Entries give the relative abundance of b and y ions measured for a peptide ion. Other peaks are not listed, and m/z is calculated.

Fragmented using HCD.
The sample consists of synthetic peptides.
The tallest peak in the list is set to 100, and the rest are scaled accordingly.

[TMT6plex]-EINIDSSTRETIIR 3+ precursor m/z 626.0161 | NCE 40
moz 175.1190 | relInt 100 | assignment y(1)+ / moz 531.7988 | relInt 85 | assignment y(9)++
moz 586.3398 | relInt 81 | assignment b(3)+ / moz 814.4508 | relInt 51 | assignment b(5)+
moz 359.2128 | relInt 49 | assignment b(1)+ / moz 472.2969 | relInt 41 | assignment b(2)+
moz 631.3774 | relInt 24 | assignment y(5)+ / moz 502.3347 | relInt 23 | assignment y(4)+
moz 738.3806 | relInt 20 | assignment b(11)++ / moz 759.4177 | relInt 17 | assignment y(13)++
moz 699.4238 | relInt 12 | assignment b(4)+ / moz 794.9226 | relInt 10 | assignment b(12)++
moz 288.2030 | relInt 9 | assignment y(2)+ / moz 851.4647 | relInt 8 | assignment b(13)++
moz 401.2871 | relInt 7 | assignment y(3)+ / moz 687.8568 | relInt 7 | assignment b(10)++
moz 901.4828 | relInt 7 | assignment b(6)+ / moz 702.8757 | relInt 6 | assignment y(12)++
moz 623.3354 | relInt 4 | assignment b(9)++ / moz 1089.5625 | relInt 4 | assignment b(8)+
moz 444.7667 | relInt 3 | assignment y(7)++ / moz 645.8542 | relInt 3 | assignment y(11)++
moz 1062.5902 | relInt 3 | assignment y(9)+ / moz 1404.7441 | relInt 3 | assignment y(12)+
moz 488.2827 | relInt 2 | assignment y(8)++ / moz 589.3122 | relInt 2 | assignment y(10)++
moz 1517.8282 | relInt 2 | assignment y(13)+ / moz 394.2429 | relInt 1 | assignment y(6)++

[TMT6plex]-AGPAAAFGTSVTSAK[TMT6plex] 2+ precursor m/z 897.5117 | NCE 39
moz 597.3558 | relInt 100 | assignment b(5)+ / moz 301.2073 | relInt 89 | assignment b(1)+
moz 376.2757 | relInt 88 | assignment y(1)+ / moz 526.3187 | relInt 75 | assignment b(4)+
moz 668.3929 | relInt 75 | assignment b(6)+ / moz 358.2288 | relInt 74 | assignment b(2)+
moz 635.3926 | relInt 61 | assignment y(4)+ / moz 534.3448 | relInt 54 | assignment y(3)+
moz 447.3128 | relInt 42 | assignment y(2)+ / moz 979.5621 | relInt 29 | assignment y(8)+
moz 815.4613 | relInt 27 | assignment b(7)+ / moz 821.4930 | relInt 22 | assignment y(6)+
moz 1126.6306 | relInt 21 | assignment y(9)+ / moz 872.4828 | relInt 19 | assignment b(8)+
moz 1197.6677 | relInt 17 | assignment y(10)+ / moz 734.4610 | relInt 15 | assignment y(5)+
moz 455.2816 | relInt 12 | assignment b(3)+ / moz 1060.5625 | relInt 12 | assignment b(10)+
moz 922.5406 | relInt 10 | assignment y(7)+ / moz 973.5305 | relInt 10 | assignment b(9)+
moz 1159.6309 | relInt 7 | assignment b(11)+ / moz 1268.7048 | relInt 6 | assignment y(11)+
moz 1436.7947 | relInt 5 | assignment y(13)+ / moz 1493.8162 | relInt 5 | assignment y(14)+
moz 1260.6786 | relInt 4 | assignment b(12)+ / moz 1347.7106 | relInt 3 | assignment b(13)+
moz 1339.7419 | relInt 2 | assignment y(12)+ / moz 1418.7477 | relInt 2 | assignment b(14)+

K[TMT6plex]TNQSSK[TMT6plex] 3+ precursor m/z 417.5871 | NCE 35
moz 463.3078 | relInt 100 | assignment y(2)+ / moz 550.3398 | relInt 93 | assignment y(3)+
moz 376.2757 | relInt 64 | assignment y(1)+ / moz 459.3128 | relInt 39 | assignment b(2)+
moz 573.3558 | relInt 29 | assignment b(3)+ / moz 287.1815 | relInt 7 | assignment b(3)++
moz 678.3984 | relInt 7 | assignment y(4)+ / moz 232.1575 | relInt 4 | assignment y(2)++